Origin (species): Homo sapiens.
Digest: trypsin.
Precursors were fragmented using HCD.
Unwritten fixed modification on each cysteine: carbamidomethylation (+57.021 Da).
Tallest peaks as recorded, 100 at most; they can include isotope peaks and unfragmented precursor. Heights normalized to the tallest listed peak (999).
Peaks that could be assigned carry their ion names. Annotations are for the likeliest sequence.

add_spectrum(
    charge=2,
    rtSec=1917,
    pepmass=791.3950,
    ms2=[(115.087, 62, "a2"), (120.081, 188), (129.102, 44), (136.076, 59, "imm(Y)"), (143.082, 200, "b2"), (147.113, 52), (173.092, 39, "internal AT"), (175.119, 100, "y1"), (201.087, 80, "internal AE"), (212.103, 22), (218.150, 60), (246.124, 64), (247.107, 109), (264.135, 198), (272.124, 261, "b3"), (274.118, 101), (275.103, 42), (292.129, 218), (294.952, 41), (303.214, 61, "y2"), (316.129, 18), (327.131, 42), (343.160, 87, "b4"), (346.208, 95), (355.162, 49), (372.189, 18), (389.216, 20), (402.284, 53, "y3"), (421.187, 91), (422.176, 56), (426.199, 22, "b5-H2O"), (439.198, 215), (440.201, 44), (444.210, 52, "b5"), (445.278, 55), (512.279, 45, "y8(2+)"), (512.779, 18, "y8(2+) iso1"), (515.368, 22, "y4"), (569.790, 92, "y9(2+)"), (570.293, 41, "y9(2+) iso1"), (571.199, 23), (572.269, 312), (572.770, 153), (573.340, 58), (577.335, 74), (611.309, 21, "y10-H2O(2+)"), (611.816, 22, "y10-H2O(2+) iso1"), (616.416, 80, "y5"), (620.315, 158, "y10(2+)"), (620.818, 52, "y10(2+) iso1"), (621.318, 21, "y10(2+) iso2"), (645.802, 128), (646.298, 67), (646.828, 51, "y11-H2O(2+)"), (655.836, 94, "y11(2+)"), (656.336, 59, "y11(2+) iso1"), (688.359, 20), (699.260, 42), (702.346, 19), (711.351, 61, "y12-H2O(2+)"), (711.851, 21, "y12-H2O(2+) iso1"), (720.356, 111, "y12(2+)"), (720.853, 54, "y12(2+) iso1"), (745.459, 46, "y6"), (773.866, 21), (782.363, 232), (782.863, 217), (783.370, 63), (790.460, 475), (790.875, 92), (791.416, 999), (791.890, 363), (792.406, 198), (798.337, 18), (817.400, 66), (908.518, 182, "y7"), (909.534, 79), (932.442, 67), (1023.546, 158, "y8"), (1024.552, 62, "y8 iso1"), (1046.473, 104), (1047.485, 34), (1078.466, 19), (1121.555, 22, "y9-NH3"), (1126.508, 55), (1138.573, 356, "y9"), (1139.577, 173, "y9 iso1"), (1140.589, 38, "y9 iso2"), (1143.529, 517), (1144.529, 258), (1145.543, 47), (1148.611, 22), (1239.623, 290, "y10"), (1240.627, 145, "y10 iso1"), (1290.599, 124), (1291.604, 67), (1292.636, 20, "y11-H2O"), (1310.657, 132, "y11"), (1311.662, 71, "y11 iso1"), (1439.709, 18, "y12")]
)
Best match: AAEATN[Deamidated]DYETLVKR (high, 99%)
Mods: deamidation on N6
Elemental formula: C67H108N18O26
Intensity explained: 36%
Cleavages seen: 12 of 13
Taxon: Homo sapiens
Measured neutral mass: 1580.775 Da